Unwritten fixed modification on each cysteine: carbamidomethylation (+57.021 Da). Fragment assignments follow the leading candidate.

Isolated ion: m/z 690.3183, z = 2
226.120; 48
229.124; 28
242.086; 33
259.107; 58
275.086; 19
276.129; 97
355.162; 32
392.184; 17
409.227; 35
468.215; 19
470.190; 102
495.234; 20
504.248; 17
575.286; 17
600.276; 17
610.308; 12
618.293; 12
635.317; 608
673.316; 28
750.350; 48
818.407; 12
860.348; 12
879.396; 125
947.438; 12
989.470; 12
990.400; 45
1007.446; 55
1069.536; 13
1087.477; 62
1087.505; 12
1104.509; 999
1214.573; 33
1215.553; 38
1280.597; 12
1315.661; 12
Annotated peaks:
1104.509 → y9
635.317 → y5
879.396 → y7
1087.477 → y9-NH3
259.107 → b2-NH3
1007.446 → y8
226.120 → internal QP
750.350 → y6
990.400 → y8-NH3
1215.553 → y10-NH3
409.227 → y3
1214.573 → y10-H2O
355.162 → internal PQE
495.234 → y8-H2O 2+
618.293 → y5-NH3
Assignment: FQPQEDPEYAR
Probability: 99%
Formula: C61H86N16O21
Monoisotopic mass: 1378.6153 Da
Mass error: +4.9 ppm
Bond coverage: 6 of 10
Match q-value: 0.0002
Species: Xenopus laevis
Precursor neutral mass: 1378.622 Da
Residues the ladder does not order: F1-Q2, P7-E8, Y9-R11

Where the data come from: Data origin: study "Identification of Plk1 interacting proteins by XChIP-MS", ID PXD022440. Species: Xenopus laevis. The proteins underwent trypsin digestion. Instrument: TripleTOF 4600.